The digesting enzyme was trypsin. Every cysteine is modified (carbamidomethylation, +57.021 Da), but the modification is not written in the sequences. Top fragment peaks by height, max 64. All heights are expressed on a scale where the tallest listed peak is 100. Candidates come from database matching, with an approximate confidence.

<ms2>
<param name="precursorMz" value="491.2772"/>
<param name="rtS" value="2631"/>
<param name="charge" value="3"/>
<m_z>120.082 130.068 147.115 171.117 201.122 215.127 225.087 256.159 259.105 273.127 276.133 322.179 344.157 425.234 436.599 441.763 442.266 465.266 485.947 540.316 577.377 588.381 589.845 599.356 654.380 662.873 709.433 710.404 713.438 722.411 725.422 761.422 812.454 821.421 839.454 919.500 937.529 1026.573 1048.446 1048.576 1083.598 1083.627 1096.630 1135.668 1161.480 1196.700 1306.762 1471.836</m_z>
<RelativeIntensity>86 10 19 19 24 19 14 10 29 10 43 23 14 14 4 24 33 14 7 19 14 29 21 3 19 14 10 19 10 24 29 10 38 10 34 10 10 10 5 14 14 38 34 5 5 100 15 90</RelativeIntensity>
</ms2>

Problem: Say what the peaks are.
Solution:
- y1, 147.115
- y5, 588.381
- y6, 725.422
- y7, 812.454
- y9, 1026.573
- y10, 1083.627
- y11, 1196.700
- y12++, 662.873
- b2, 276.133
- y11-H2O++, 589.845
- y12-H2O, 1306.762
- b2-NH3, 259.105
- b12-H2O++, 654.380
- p, 1471.836
- int. LS, 201.122
- int. TLNI, 442.266
- imm. F, 120.082

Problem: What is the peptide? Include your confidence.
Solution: FQLGTLSHTLNIK
How sure: 99%

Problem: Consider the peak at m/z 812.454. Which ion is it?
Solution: Ion: y7. m/z: 812.454. Corresponds to the last 7 residues (SHTLNIK), charge 1+.

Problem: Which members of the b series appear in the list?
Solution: b2.

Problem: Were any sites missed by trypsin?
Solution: No, none.

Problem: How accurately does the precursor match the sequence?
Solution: The error is -6.6 ppm relative to the theoretical m/z of 491.2804.